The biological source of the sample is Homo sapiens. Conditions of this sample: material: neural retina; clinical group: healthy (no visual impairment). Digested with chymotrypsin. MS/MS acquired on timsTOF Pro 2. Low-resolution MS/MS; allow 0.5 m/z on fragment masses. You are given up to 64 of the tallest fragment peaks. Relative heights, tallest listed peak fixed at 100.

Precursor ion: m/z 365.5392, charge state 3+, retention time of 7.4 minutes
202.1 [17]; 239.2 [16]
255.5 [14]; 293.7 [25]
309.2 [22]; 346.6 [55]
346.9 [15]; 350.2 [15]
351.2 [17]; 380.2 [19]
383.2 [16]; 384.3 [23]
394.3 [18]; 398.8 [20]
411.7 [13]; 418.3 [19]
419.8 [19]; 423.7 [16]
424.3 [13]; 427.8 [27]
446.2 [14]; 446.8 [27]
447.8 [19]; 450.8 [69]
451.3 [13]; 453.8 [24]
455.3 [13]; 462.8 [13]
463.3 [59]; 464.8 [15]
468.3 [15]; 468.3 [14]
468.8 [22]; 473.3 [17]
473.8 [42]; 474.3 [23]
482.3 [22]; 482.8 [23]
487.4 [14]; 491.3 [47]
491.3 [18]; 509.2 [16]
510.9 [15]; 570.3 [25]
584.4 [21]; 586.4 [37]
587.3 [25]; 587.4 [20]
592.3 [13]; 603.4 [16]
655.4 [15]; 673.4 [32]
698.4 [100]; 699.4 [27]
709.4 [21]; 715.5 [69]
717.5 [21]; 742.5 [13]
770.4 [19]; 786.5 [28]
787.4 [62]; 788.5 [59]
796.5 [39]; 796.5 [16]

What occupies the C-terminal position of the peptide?
L/I, leucine or isoleucine.

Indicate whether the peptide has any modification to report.
The answer is no.

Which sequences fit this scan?
GHNAEVRKAL
Confidence in the match: 99%
Close rivals: n/a

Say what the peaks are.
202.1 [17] n/a; 239.2 [16] n/a
255.5 [14] n/a; 293.7 [25] y5++
309.2 [22] b3; 346.6 [55] y9+++
346.9 [15] n/a; 350.2 [15] n/a
351.2 [17] n/a; 380.2 [19] b4
383.2 [16] n/a; 384.3 [23] n/a
394.3 [18] n/a; 398.8 [20] n/a
411.7 [13] n/a; 418.3 [19] n/a
419.8 [19] n/a; 423.7 [16] n/a
424.3 [13] n/a; 427.8 [27] n/a
446.2 [14] n/a; 446.8 [27] b8++
447.8 [19] n/a; 450.8 [69] y8++
451.3 [13] n/a; 453.8 [24] n/a
455.3 [13] n/a; 462.8 [13] n/a
463.3 [59] n/a; 464.8 [15] n/a
468.3 [15] n/a; 468.3 [14] n/a
468.8 [22] n/a; 473.3 [17] n/a
473.8 [42] n/a; 474.3 [23] n/a
482.3 [22] b9++; 482.8 [23] n/a
487.4 [14] y4; 491.3 [47] n/a
491.3 [18] n/a; 509.2 [16] b5
510.9 [15] n/a; 570.3 [25] n/a
584.4 [21] n/a; 586.4 [37] y5
587.3 [25] n/a; 587.4 [20] n/a
592.3 [13] n/a; 603.4 [16] n/a
655.4 [15] n/a; 673.4 [32] n/a
698.4 [100] n/a; 699.4 [27] n/a
709.4 [21] n/a; 715.5 [69] y6
717.5 [21] n/a; 742.5 [13] n/a
770.4 [19] n/a; 786.5 [28] y7
787.4 [62] n/a; 788.5 [59] n/a
796.5 [39] n/a; 796.5 [16] n/a

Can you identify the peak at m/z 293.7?
Peak at m/z 293.7, assigned y5++: the last 5 residues (VRKAL), charge 2+.

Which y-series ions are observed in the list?
y4, y5, y6, y7, y8 and y9.

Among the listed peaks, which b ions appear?
b3, b4, b5, b8 and b9.

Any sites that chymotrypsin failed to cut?
The peptide contains none.